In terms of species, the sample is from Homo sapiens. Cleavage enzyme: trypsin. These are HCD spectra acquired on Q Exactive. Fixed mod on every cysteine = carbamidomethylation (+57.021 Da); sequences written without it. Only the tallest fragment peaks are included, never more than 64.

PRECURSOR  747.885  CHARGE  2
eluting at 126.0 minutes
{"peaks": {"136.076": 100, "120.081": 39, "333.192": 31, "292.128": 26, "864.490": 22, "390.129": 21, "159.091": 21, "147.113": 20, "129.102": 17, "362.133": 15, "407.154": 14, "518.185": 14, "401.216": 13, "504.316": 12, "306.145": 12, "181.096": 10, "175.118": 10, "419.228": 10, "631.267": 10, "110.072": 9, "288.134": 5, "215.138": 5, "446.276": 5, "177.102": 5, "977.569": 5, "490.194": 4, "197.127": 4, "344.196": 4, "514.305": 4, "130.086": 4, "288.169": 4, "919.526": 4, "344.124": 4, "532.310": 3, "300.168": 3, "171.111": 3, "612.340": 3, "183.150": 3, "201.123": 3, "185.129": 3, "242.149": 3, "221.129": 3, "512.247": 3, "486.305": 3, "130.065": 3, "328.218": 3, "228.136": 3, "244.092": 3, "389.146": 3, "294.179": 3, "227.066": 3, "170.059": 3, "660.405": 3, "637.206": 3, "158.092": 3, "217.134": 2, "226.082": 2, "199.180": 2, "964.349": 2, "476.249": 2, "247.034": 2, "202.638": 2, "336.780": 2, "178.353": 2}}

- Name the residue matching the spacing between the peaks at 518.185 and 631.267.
  Delta = 113.082; match: leucine or isoleucine (L/I) (residue mass 113.084).

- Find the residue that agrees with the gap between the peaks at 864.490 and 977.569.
  The match is leucine or isoleucine (L/I): gap 113.079, residue mass 113.084.

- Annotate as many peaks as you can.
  {"147.113": "y1 +K", "333.192": "y2 +W", "446.276": "y3 +I", "660.405": "y5 +TL", "864.490": "y7 +GF", "977.569": "y8 +L", "227.066": "b2 +(-17.03)-QD", "390.129": "b3 +Y", "518.185": "b4 +Q", "631.267": "b5 +L", "129.102": "y1-H2O", "130.086": "y1-NH3", "362.133": "a3", "490.194": "a4", "171.111": "internal LG", "197.127": "internal TL-H2O", "215.138": "internal TL", "242.149": "internal QL", "288.134": "internal GFT-H2O", "292.128": "internal YQ", "300.168": "internal IW", "306.145": "internal GFT", "407.154": "internal DYQ", "419.228": "internal LGFT", "120.081": "immonium F", "136.076": "immonium Y", "159.091": "immonium W"}

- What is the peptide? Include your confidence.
  - (-17.03)-QDYQLGFTLIWK (prob. 0.99)

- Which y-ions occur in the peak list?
  y1, y2, y3, y5, y7 and y8.